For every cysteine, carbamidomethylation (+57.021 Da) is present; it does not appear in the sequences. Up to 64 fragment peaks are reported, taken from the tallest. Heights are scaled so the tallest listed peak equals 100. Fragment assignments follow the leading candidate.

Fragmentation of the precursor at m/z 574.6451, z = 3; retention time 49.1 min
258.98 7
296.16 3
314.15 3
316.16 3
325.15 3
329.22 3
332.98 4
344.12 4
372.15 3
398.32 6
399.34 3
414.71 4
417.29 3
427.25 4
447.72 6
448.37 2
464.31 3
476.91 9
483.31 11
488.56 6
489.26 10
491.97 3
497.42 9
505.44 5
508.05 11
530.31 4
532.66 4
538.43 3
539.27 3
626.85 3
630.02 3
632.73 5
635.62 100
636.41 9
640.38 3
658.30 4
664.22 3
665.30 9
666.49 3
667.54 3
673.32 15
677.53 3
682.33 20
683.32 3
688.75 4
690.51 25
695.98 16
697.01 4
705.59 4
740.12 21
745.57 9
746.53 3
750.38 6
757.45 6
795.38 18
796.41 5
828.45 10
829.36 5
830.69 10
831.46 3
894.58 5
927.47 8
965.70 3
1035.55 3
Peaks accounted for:
483.31 → y4
682.33 → y6 +QA
795.38 → y7 +L
894.58 → y8 +V
965.70 → y9 +A
690.51 → y13(2+)
740.12 → y14(2+) +V
658.30 → b6
757.45 → b7 +V
828.45 → b8 +A
414.71 → b8(2+)
927.47 → b9 +V
464.31 → b9(2+)
329.22 → y3-NH3
665.30 → y6-NH3
666.49 → y6-NH3 iso1
683.32 → y6 iso1
796.41 → y7 iso1
829.36 → b8 iso1
Rank 1: [Formyl]-SKVDEAVAVLQAHQAK (low, 60%); or S[Formyl]KVDEAVAVLQAHQAK (very low, 20%); or SK[Formyl]VDEAVAVLQAHQAK (very low, 5%)
Too few site-determining ions to place the modification firmly.
From protein: Polyadenylate-binding protein 1 (Pabpc1, Q9EPH8)
Residues: 605-620
Organism: Rattus norvegicus

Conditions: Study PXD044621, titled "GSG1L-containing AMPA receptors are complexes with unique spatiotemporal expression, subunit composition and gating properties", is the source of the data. The sample is from Rattus norvegicus. Affinity purification from solubilized rat brain membranes; SDS-PAGE, silver stain, lanes cut in two, in-gel trypsin digestion; nano-LC C18 reversed phase, Orbitrap Elite, positive ESI, CID top-10 data-dependent acquisition. Conditions of this sample: material: brain membranes; extract: affinity purified protein complexes, in-gel tryptic digest. The proteins had been digested by trypsin. Run on LTQ Orbitrap Elite. Low-resolution MS/MS; allow 0.5 m/z on fragment masses.